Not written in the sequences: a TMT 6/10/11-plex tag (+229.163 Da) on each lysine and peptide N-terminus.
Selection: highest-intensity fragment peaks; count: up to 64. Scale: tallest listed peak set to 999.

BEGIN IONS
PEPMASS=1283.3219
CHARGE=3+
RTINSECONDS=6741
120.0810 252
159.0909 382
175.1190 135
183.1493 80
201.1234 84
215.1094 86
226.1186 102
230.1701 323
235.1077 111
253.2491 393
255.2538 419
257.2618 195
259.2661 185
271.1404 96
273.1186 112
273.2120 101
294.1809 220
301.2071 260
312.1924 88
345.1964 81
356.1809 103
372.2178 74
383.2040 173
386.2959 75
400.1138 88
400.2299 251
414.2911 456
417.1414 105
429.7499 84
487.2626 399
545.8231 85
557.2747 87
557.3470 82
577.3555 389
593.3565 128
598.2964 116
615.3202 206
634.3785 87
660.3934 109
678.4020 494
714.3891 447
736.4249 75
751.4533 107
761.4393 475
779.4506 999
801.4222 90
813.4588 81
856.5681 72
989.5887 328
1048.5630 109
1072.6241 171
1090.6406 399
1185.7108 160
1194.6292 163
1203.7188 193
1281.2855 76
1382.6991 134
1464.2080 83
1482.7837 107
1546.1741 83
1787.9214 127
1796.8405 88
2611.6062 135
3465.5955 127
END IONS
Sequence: ALYTTPLTLWDDATGNVASFVTSFSFVVQSPAGR
How sure: 0.90
Formula: C174[13C]4H268N41[15N]O53
Calculated monoisotopic mass: 3846.9671 Da
Share of listed intensity explained: 72%
Bond coverage: 16 of 33
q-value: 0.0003
Source protein: Legume lectin domain-containing protein (KIW84_064750, A0A9D4WCH9)
Residues: 82-115
Organism: Pisum sativum
Order taken from the database: P6-L7, W10-V21, T22-S23, F24-F26, P31-G33
Peaks accounted for:
immonium F 120.08
immonium W 159.09
y1 175.12
internal VT 201.12
internal PAG 226.12
intact tag 230.17
internal SF 235.11
internal GNV 271.14
internal TGN 273.12
a1 273.21
internal TPL-H2O 294.18
b1 301.21
internal TPL 312.19
y4-NH3 383.20
a2 386.30
y4 400.23
b2 414.29
internal WDD 417.14
y5 487.26
b3 577.36
y6-NH3 598.30
y6 615.32
b4-H2O 660.39
b4 678.40
y7 714.39
a5 751.45
b5-H2O 761.44
b5 779.45
y8 813.46
b7 989.59
b8-H2O 1072.62
b8 1090.64
b9-H2O 1185.71
y11 1194.63
b9 1203.72
y13 1382.70

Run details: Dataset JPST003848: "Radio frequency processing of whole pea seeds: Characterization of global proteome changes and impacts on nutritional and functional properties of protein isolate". Sampled organism(s): Lathyrus oleraceus subsp. oleraceus. Sample details: material: seed protein isolate. The enzyme used for digestion was trypsin. The instrument in this experiment was Q Exactive.